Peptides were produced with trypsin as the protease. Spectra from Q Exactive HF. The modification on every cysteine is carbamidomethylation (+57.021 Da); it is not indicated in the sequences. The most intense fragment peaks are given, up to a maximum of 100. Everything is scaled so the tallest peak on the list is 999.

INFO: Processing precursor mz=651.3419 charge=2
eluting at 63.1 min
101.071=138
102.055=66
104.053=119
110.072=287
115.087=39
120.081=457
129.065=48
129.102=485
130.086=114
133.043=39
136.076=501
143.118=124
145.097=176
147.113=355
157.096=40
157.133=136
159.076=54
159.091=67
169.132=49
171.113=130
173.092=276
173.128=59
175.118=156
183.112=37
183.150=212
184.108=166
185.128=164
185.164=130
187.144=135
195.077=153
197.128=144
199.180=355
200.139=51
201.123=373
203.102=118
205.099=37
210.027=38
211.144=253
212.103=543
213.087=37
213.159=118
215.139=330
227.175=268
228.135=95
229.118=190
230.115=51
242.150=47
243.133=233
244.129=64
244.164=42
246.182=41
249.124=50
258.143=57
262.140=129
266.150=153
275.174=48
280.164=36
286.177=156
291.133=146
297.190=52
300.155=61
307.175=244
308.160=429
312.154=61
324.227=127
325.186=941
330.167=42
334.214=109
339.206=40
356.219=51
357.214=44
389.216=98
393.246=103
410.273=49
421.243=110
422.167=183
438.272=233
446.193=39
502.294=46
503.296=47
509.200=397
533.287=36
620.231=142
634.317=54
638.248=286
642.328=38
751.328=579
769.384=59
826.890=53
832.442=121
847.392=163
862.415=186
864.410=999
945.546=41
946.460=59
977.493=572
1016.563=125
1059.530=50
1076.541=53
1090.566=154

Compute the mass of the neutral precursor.
It comes to 1300.669 Da, via (m/z − 1.00728) × 2.

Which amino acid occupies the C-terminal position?
Lysine, written K.

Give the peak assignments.
* 864.410 = y7
* 325.186 = b3
* 751.328 = y6
* 977.493 = y8
* 212.103 = b2
* 129.102 = y1-18
* 308.160 = b3-17
* 509.200 = y4
* 147.113 = y1
* 199.180 = int(LI-28)
* 215.139 = int(LE-28)
* 638.248 = y5
* 227.175 = int(LI)
* 211.144 = int(PL)
* 307.175 = b3-18
* 243.133 = int(LE)
* 438.272 = b4
* 183.150 = int(PL-28)
* 422.167 = y3
* 184.108 = a2
* 847.392 = y7-17
* 1090.566 = y9
* 195.077 = b2-17
* 620.231 = y5-18
* 262.140 = y2
* 324.227 = int(PLI)
* 130.086 = y1-17
* 421.243 = b4-17
* 102.055 = immonium E
* 244.129 = y2-18
* 312.154 = int(LES-18)
* 297.190 = a3
* 356.219 = int(ILE)
* 410.273 = a4
* 330.167 = int(LES)
* 133.043 = immonium C(cam)
* 642.328 = prec-18^2+

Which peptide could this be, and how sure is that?
NPLIILESCDK
Certainty: firm, 99%
Next best: none close
Probably mixed in: TAIAIDTIINQK (2+, m/z 650.88): b2 173.092, b3 286.177, b4 357.214, y3 389.216, y4 502.294